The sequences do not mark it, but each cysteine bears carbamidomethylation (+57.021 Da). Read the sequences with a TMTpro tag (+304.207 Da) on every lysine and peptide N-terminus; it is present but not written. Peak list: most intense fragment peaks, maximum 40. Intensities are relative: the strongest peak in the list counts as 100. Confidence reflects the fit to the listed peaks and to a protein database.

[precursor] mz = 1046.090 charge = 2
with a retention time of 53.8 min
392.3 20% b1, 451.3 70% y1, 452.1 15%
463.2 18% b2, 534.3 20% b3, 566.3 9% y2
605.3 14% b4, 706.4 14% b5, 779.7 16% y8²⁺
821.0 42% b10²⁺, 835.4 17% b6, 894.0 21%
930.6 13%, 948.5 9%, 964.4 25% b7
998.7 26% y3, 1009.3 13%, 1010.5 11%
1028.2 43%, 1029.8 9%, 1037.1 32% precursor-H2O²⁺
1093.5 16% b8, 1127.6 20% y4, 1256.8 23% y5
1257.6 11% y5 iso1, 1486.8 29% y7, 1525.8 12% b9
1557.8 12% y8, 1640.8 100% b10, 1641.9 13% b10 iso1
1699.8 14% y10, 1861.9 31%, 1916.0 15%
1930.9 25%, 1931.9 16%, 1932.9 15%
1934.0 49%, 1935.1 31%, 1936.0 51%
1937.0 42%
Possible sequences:
  SAAATEEEKDK (prob. 99%)
Monoisotopic mass: 2090.1677 Da
Matched intensity: 58%
Bonds covered: 10 of 10
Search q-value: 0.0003
Source protein: ATP-dependent RNA helicase DHX29 (DHX29, Q7Z478)
Position in protein: 347-357
Protein's organism: Homo sapiens
Measured neutral mass: 2090.165 Da
Stretches of unproven order: none

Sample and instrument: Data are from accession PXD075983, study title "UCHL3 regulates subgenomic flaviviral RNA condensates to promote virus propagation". Organism: Homo sapiens. Digestion of the proteins employed trypsin. Spectra from Q Exactive HF, fragmentation method CID. MS2 resolution: low (0.5 m/z tolerance).